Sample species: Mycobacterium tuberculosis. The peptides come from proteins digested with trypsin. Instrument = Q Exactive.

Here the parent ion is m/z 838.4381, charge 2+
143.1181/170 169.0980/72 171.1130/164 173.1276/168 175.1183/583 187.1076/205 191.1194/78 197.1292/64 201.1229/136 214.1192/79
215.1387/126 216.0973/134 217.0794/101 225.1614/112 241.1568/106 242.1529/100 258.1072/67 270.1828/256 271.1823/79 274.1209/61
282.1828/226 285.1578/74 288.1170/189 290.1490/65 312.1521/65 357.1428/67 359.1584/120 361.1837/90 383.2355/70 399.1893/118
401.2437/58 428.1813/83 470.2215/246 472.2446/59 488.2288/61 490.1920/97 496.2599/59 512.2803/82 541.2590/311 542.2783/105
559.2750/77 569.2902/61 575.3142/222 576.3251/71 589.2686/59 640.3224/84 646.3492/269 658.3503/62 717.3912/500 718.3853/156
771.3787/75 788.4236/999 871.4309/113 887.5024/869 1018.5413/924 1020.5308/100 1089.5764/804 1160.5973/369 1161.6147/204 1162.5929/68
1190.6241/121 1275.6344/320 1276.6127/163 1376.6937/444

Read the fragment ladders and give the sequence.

The precursor sits at m/z 838.4381 with charge 2+, so the neutral mass is 1674.862 Da.

Reading from the C-terminal end, the y series starts at water plus a proton (19.018):
y1 175.1183: +156.1005 = R
y2 290.1490: +115.0307 = D
y3 361.1837: +71.0347 = A
y5 575.3142: +214.1305 = a gap that may be L/I + T (this step gives no order)
y6 646.3492: +71.0350 = A
y7 717.3912: +71.0420 = A
y8 788.4236: +71.0324 = A
y9 887.5024: +99.0788 = V
y10 1018.5413: +131.0389 = M
y11 1089.5764: +71.0351 = A
y12 1160.5973: +71.0209 = A
y13 1275.6344: +115.0371 = D
y14 1376.6937: +101.0593 = T
Last y ion to whole peptide (MH+): 299.18 = a gap that may be L/I + W (this step gives no order)

b ladder, starting at 1.007 for a proton, read from the N-terminus:
b2 187.1076: +186.1003 = a gap that may be S + V (this step gives no order)
b4 401.2437: +214.1361 = a gap that may be L/I + T (this step gives no order)
b? 658.3503: +257.1066 = a gap that may be A + W, or E + Q (this step gives no order)

The complement of y 1376.6937 lies 113.07 from b 187.1076: L/I

These steps get as far as <gap 186.1003>LTDAAMVAAA<gap 214.1305>ADR, leaving the gaps open. L is written for L/I.

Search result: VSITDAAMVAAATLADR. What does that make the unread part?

Gap 186.1003 -> VS (186.100)
Gap 214.1305 -> TL (214.132)
Its calculated mass is 1674.861 Da, and the precursor gives 1674.862.

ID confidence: near certain
Peak annotations: [(143.1181, "internal VA-CO"), (169.0980, "b2-H2O"), (171.1130, "internal VA"), (173.1276, "internal SI-CO"), (175.1183, "y1"), (187.1076, "b2"), (197.1292, "internal IT-H2O"), (201.1229, "internal SI"), (214.1192, "internal AAA"), (215.1387, "internal IT"), (242.1529, "internal VAA"), (258.1072, "internal DAA"), (274.1209, "internal AAM"), (282.1828, "b3-H2O"), (290.1490, "y2"), (359.1584, "internal TDAA"), (361.1837, "y3"), (383.2355, "b4-H2O"), (401.2437, "b4"), (569.2902, "b6-H2O"), (575.3142, "y5"), (640.3224, "b7-H2O"), (646.3492, "y6"), (658.3503, "b7"), (717.3912, "y7"), (771.3787, "b8-H2O"), (788.4236, "y8"), (887.5024, "y9"), (1018.5413, "y10"), (1089.5764, "y11"), (1160.5973, "y12"), (1275.6344, "y13"), (1376.6937, "y14")]